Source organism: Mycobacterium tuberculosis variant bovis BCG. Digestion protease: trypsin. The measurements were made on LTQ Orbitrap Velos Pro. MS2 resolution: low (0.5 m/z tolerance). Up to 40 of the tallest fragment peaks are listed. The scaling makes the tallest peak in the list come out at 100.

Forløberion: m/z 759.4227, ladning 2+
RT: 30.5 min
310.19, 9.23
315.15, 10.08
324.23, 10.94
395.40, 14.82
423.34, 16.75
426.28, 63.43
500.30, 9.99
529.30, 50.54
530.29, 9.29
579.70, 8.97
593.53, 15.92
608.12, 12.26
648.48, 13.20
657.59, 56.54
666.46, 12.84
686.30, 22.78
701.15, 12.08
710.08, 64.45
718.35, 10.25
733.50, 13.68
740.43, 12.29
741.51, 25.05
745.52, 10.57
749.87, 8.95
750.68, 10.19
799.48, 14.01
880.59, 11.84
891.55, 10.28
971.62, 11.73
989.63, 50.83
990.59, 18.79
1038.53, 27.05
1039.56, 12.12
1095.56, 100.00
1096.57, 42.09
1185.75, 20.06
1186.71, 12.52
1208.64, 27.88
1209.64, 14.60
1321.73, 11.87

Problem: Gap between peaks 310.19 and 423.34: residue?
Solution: A gap of 113.15 fits leucine or isoleucine (L/I), residue mass 113.08.

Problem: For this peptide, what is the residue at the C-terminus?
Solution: Glutamate [E].

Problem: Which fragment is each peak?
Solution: 529.30 (y5), 666.46 (y6), 880.59 (y8), 1038.53 (y10), 1095.56 (y11), 1208.64 (y12), 1321.73 (y13), 710.08 (y14++), 310.19 (b3), 423.34 (b4), 989.63 (b10), 1185.75 (b12), 593.53 (b12++), 657.59 (b13++), 315.15 (y3-H2O), 733.50 (b8-H2O), 971.62 (b10-H2O), 395.40 (a4), 750.68 (precursor-H2O++), 530.29 (y5 isotope), 990.59 (b10 isotope), 1039.56 (y10 isotope), 1096.57 (y11 isotope), 1186.71 (b12 isotope), 1209.64 (y12 isotope)

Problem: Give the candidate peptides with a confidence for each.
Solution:
* VPLIGGTITHPVQGE [almost certain]

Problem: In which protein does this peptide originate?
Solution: Small ribosomal subunit protein uS5 (rpsE, P9WH33), residues 105 to 119.

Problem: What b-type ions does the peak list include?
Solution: b3, b4, b10, b12 and b13.

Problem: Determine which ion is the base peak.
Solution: The peak at m/z 1095.56 belongs to y11, i.e. the last 11 residues (GGTITHPVQGE), charge 1+.